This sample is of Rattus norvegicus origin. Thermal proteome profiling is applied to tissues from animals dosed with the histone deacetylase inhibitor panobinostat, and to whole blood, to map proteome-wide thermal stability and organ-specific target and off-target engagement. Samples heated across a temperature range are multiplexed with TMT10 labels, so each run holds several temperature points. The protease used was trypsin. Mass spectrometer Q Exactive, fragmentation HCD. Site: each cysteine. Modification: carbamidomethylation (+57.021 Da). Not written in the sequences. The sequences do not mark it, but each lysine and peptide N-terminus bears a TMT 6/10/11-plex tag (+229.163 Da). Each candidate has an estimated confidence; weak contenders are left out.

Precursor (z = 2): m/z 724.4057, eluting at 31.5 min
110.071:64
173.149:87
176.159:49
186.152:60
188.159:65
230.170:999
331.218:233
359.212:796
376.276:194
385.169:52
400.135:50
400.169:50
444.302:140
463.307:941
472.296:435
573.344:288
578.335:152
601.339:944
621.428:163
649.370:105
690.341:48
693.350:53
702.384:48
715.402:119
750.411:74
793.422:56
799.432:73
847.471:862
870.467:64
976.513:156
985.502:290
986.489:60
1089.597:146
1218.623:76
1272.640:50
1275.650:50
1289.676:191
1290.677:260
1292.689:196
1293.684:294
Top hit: ELEPTADSK
Match confidence: almost certain
Modifications: only the fixed ones
Theoretical neutral mass: 1446.7972 Da
Share of listed intensity explained: 78%
Backbone bonds with an ion: 8 of 8
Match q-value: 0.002
Species: Rattus norvegicus
Neutral mass: 1446.797 Da
Order not shown by the fragments: none
Peak annotations:
376.276: y_1+
463.307: y_2+
578.335: y_3+
649.370: y_4+
750.411: y_5+
847.471: y_6+
976.513: y_7+
1089.597: y_8+
359.212: b_1+
472.296: b_2+
601.339: b_3+
799.432: b_5+
870.467: b_6+
985.502: b_7+
331.218: a_1+
444.302: a_2+
573.344: a_3+
715.402: parent-H2O++
385.169: internal-PTAD
230.170: tag ion